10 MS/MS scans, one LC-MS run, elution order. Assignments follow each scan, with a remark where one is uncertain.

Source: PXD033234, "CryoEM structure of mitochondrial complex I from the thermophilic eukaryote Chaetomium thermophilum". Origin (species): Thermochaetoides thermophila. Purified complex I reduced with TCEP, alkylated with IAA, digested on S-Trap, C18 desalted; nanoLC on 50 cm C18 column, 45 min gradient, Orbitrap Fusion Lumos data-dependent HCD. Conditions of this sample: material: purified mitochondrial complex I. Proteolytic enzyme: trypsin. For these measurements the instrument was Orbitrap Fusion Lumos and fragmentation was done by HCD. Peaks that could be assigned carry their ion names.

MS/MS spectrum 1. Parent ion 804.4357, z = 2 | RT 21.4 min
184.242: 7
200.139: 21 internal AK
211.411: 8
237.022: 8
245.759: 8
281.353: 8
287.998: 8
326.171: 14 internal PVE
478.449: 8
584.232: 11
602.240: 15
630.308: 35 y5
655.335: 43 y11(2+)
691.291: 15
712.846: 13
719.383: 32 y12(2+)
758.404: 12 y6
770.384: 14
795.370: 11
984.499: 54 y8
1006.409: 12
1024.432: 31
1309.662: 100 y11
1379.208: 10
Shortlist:
#1 VAKPVEPEKPQEEK [0.90]
Chemical formula: C71H118N18O24
Cleavages seen: 5 of 13
Protein: Pyruvate dehydrogenase complex protein X component, mitochondrial (CTHT_0025050, G0S5Q0)
Measured neutral mass: 1606.857 Da

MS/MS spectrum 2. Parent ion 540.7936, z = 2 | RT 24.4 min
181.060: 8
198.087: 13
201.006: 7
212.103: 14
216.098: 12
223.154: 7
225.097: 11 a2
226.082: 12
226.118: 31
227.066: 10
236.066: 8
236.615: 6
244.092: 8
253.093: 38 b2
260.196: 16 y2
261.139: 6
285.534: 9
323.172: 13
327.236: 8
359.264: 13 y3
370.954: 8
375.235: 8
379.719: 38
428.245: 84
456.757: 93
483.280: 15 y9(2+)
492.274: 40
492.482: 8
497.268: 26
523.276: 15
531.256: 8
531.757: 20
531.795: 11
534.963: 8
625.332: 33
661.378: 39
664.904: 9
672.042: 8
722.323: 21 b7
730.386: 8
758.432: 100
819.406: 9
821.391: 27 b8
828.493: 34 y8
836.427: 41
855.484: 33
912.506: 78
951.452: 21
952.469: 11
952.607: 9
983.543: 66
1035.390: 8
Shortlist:
#1 DHGQNAVVLK [0.90]
Chemical formula: C46H77N15O15
Cleavages seen: 4 of 9
Protein: Guanine nucleotide-exchange factor SEC12 (CTHT_0024240, G0S5B7)
Measured neutral mass: 1079.573 Da

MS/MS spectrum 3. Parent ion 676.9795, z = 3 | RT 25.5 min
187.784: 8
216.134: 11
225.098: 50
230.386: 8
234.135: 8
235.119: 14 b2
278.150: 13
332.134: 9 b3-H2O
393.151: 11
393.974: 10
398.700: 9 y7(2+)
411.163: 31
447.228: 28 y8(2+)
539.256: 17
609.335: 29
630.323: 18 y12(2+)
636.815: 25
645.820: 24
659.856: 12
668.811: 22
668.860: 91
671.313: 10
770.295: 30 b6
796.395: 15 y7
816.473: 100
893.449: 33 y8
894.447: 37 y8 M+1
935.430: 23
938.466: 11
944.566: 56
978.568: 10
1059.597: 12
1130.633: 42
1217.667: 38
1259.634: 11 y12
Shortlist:
#1 HPDPYC(cam)PPTAPGGSKYER [0.60]
Measured neutral mass: 2027.917 Da

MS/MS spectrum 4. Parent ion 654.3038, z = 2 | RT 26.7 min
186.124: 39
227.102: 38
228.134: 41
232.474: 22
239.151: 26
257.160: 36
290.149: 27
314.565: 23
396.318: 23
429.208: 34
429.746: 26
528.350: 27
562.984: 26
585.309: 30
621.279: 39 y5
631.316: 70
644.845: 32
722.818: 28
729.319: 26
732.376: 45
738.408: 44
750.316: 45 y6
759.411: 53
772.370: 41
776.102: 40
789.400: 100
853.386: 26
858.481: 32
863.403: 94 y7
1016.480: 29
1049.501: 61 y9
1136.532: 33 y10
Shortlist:
#1 NGSSVIENNMSR [0.90]
Chemical formula: C50H86N18O21S
Cleavages seen: 5 of 11
Protein: Uncharacterized protein (CTHT_0052820, G0SDS5)
Measured neutral mass: 1306.593 Da

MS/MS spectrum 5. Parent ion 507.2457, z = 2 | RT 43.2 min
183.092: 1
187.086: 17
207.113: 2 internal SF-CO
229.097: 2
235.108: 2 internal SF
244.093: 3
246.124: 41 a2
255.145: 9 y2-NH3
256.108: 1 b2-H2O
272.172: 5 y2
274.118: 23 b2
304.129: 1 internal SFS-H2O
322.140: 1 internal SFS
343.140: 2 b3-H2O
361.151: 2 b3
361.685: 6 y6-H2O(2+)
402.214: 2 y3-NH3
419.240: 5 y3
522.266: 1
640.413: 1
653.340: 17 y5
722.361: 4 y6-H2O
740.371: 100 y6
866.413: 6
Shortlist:
#1 SWSFSFPR [0.99]
Chemical formula: C49H64N12O12
Cleavages seen: 4 of 7
Protein: Endoplasmic oxidoreductin-1 (CTHT_0058530, G0SCV7)
Measured neutral mass: 1012.477 Da

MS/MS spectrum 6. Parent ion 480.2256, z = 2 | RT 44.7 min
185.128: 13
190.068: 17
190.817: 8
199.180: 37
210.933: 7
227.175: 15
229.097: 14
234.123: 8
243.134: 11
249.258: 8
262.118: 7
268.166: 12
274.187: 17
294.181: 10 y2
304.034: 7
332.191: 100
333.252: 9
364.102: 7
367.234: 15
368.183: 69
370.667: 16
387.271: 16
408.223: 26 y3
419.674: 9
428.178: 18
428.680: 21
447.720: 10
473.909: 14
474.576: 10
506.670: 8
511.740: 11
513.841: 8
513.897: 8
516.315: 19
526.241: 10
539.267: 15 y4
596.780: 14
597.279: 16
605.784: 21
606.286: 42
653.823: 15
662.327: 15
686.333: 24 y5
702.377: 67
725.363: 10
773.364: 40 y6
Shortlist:
#1 WSFMNFK [0.90]
Chemical formula: C47H62N10O10S
Cleavages seen: 5 of 6
Protein: NADH dehydrogenase [ubiquinone] flavoprotein 1, mitochondrial (CTHT_0040970, G0SA46)
Measured neutral mass: 958.437 Da

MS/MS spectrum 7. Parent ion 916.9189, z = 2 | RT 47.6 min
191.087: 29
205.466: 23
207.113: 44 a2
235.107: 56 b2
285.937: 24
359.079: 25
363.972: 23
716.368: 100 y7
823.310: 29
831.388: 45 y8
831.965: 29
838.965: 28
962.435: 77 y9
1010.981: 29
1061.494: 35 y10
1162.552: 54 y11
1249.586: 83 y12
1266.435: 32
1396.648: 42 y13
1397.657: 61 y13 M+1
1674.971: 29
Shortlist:
#1 SFMAFSTVMDGVEQAGR [0.99]
Chemical formula: C78H121N21O26S2
Cleavages seen: 8 of 16
Protein: Senescence domain-containing protein (CTHT_0037910, G0S883)
Measured neutral mass: 1831.823 Da

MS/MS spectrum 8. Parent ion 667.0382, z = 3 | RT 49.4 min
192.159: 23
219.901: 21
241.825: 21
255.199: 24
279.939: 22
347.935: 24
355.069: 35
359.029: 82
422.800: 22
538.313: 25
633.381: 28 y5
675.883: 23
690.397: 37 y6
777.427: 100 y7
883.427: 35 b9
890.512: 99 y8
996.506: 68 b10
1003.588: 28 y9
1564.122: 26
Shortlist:
#1 GKDQANPTALLLSGTMLLR [0.90]
Chemical formula: C86H151N25O27S
Cleavages seen: 6 of 18
Protein: Isocitrate dehydrogenase [NAD] subunit 1, mitochondrial (CTHT_0055800, G0SC38)
Measured neutral mass: 1998.093 Da

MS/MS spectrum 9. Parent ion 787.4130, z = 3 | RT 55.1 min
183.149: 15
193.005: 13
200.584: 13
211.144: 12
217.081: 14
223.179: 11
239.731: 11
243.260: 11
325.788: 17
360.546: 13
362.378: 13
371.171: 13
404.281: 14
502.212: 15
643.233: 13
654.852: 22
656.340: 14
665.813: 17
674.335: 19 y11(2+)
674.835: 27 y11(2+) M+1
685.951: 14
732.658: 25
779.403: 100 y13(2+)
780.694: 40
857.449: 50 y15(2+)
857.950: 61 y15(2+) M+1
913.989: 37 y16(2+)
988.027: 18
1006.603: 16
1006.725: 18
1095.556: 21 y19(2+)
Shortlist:
#1 AVSEFLGVPLPYDDVAQLRDR [0.90]
Chemical formula: C106H166N28O33
Cleavages seen: 5 of 20
Protein: NADH-ubiquinone oxidoreductase 78 kDa subunit, mitochondrial (CTHT_0005960, G0RYA1)
Measured neutral mass: 2359.217 Da

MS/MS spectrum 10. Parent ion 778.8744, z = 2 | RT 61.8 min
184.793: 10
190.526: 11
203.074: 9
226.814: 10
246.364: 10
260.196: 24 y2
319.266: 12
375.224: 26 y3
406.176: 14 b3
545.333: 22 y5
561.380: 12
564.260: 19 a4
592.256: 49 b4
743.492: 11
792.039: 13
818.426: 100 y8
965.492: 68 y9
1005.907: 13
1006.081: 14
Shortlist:
#1 (pyro)-QFFWFGTDAVDLK [0.99]
Chemical formula: C77H101N15O20
Cleavages seen: 6 of 12
Protein: Meiotic expression up-regulated protein 6 PH domain-containing protein (CTHT_0073550, G0SHV9)
Measured neutral mass: 1555.734 Da